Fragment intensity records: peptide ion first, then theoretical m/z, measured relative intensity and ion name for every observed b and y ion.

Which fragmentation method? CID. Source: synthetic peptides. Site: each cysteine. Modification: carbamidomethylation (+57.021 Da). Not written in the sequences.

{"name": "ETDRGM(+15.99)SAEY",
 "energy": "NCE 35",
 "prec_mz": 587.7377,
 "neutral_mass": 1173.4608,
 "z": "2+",
 "mz_array": [182.081,231.098,311.124,346.124,382.161,397.161,432.679,469.193,472.693,497.201,502.226,523.216,559.247,616.228,673.250,706.282,793.315,829.351,864.352,944.378,993.394,1045.426],
 "intensity_array": [19,1,14,1,5,1,7,10,1,100,3,1,1,1,3,14,5,2,36,3,33,1],
 "annotation": ["y1","b2","y2","b3","y3","b7(2+)","b8(2+)","y4","y8(2+)","b9(2+)","b4","y9(2+)","b5","y5","y6","b6","b7","y7","b8","y8","b9","y9"]}

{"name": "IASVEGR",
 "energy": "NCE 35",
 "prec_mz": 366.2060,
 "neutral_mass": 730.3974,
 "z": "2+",
 "mz_array": [175.119,185.128,232.140,272.160,274.145,309.664,361.183,371.229,460.251,500.271,547.283,557.293,618.321],
 "intensity_array": [1,44,5,4,3,1,7,1,7,1,100,2,10],
 "annotation": ["y1","b2","y2","b3","y5(2+)","y6(2+)","y3","b4","y4","b5","y5","b6","y6"]}

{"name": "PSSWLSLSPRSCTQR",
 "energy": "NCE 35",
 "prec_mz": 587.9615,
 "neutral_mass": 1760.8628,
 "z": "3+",
 "mz_array": [175.119,185.092,272.124,303.178,326.148,404.198,404.225,452.725,458.203,496.241,552.783,556.298,564.256,571.287,596.299,651.288,652.841,658.320,730.354,745.880,771.404,789.396,794.383,832.912,858.436,904.442,955.488,991.474,1104.558,1490.753],
 "intensity_array": [2,4,3,2,2,2,2,8,8,17,17,9,3,17,53,1,77,2,2,50,4,100,5,66,1,1,1,1,1,1],
 "annotation": ["y1","b2","b3","y2","y5(2+)","y6(2+)","y3","y7(2+)","b4","y8(2+)","y9(2+)","b10(2+)","y4","b5","y10(2+)","y5","y11(2+)","b6","b13(2+)","y12(2+)","b7","y13(2+)","b14(2+)","y14(2+)","b8","y7","b9","y8","y9","y12"]}